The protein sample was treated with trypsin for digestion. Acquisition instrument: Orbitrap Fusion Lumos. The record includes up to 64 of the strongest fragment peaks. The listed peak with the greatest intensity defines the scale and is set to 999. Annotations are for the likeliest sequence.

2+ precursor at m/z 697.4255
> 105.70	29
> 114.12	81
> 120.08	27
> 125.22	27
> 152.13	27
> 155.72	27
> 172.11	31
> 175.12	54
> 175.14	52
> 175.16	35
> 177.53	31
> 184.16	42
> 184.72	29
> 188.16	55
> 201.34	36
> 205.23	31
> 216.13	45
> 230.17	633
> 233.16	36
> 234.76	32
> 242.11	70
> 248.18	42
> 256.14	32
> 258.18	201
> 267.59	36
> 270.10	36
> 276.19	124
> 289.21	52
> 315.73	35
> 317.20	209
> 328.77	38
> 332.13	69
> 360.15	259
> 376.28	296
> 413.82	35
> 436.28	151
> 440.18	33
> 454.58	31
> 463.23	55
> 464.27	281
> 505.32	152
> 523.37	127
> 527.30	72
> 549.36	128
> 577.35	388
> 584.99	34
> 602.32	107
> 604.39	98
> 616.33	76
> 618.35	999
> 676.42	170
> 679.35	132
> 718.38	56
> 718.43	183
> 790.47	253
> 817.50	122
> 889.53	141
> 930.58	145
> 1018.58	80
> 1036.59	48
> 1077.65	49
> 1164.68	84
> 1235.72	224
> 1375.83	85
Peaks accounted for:
m/z 230.17: cleaved tag
m/z 577.35: b3
m/z 376.28: y1
m/z 464.27: b2
m/z 790.47: b5
m/z 317.20: b1
m/z 718.43: y4
m/z 676.42: b4
m/z 505.32: y2
m/z 436.28: a2
m/z 930.58: y6
m/z 889.53: b6
m/z 549.36: a3
m/z 817.50: y5
m/z 604.39: y3
m/z 1018.58: b7
m/z 289.21: a1
m/z 1077.65: y7
m/z 120.08: imm. F
Top hit: [+229.1629]-SFLVNVEK[+229.1629] (secure)
PTMs: a TMT 6/10/11-plex tag on the N-terminus and a TMT 6/10/11-plex tag on K8; Intensity explained: 48%; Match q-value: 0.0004